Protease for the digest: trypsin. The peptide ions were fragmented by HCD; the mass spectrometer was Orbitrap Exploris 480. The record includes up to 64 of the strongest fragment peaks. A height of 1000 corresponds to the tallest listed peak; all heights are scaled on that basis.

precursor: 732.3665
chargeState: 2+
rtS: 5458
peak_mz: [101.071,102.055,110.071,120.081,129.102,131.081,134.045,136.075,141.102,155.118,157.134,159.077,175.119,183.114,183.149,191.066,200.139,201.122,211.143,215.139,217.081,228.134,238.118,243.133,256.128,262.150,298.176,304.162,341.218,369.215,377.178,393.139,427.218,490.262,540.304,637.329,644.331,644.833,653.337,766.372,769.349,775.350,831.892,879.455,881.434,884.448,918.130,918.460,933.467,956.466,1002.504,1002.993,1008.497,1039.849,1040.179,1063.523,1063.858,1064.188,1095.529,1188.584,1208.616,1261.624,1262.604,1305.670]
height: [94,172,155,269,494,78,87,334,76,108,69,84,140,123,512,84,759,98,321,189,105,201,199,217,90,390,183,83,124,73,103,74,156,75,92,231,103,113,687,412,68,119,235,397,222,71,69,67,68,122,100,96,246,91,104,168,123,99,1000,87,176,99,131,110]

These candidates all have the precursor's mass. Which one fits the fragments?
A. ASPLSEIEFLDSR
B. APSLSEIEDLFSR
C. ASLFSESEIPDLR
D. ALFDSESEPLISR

ASPLSEIEFLDSR, listed as A. Per candidate, the matched b and y ions number 15 for A, 10 for B, 4 for C and 2 for D.

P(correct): 0.90
Fragment matches:
- E immonium, 102.055
- F immonium, 120.081
- a2, 131.081
- b2, 159.077
- y1, 175.119
- int. LS-H2O, 183.114
- int. PL-CO, 183.149
- int. LS, 201.122
- int. PL, 211.143
- int. EI-CO, 215.139
- int. SE, 217.081
- a3, 228.134
- b3-H2O, 238.118
- int. EI, 243.133
- b3, 256.128
- y2, 262.150
- int. SPL, 298.176
- a4, 341.218
- b4, 369.215
- y3, 377.178
- int. PLSE, 427.218
- y4, 490.262
- int. PLSEI, 540.304
- y5, 637.329
- y11-H2O++, 644.331
- y11-H2O++ M+1, 644.833
- y11++, 653.337
- y6, 766.372
- y7, 879.455
- b9-H2O, 956.466
- y8, 1008.497
- y9, 1095.529
- y10, 1208.616
- y11, 1305.670